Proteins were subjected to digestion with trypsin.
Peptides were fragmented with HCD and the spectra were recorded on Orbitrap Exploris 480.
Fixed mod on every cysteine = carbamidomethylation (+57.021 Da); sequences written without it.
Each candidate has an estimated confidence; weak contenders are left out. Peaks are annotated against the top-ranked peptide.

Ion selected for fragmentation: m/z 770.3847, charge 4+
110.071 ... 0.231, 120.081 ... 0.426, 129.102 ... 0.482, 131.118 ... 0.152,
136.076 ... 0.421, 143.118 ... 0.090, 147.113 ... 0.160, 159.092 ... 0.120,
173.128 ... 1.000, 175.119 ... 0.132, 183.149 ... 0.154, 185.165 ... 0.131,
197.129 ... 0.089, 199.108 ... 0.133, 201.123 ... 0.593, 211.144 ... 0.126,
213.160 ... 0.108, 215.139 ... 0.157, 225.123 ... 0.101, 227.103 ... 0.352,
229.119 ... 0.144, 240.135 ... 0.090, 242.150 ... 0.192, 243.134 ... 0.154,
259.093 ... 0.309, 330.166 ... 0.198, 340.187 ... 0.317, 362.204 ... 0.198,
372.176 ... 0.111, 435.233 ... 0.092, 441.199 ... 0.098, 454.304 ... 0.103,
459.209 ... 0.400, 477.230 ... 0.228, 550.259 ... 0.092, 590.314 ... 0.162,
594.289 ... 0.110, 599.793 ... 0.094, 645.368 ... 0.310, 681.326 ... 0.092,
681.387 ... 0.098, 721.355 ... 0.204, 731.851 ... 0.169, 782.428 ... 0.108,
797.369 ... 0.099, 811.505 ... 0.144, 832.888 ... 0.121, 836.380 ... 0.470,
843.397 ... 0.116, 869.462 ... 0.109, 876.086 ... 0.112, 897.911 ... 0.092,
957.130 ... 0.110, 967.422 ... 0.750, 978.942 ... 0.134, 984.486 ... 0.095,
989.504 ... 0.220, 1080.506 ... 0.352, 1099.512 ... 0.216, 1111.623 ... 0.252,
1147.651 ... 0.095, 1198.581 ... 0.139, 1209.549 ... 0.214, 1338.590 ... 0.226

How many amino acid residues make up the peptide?
Residue count: 28.

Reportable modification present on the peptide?
None.

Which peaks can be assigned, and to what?
- Imm-H, 110.071
- Imm-Y, 136.076
- y(1)+, 175.119
- a(2)+, 183.149
- b(2)+, 211.144
- b(3)+, 340.187
- y(9)++, 435.233
- y(11)++, 550.259
- y(12)++, 599.793
- y(7)+, 645.368
- y(13)++, 681.326
- b(6)+, 681.387
- y(14)++, 731.851
- y(8)+, 782.428
- y(15)++, 797.369
- y(16)++, 832.888
- y(9)+, 869.462
- y(24)+++, 876.086
- y(18)++, 978.942
- y(10)+, 984.486
- y(11)+, 1099.512
- y(12)+, 1198.581

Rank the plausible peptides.
#1 LPEIVELAEKYEAMTYVDDSHGSGVLGR [firm, 99%]

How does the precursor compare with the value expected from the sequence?
Referenced to the computed m/z of 770.3827, the error is +2.6 ppm.

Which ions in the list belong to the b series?
b2, b3 and b6.

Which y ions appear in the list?
y1, y7, y8, y9, y10, y11, y12, y13, y14, y15, y16, y18 and y24.

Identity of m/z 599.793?
Identity of m/z 599.793: y(12)++ - the last 12 residues (VDDSHGSGVLGR), charge 2+.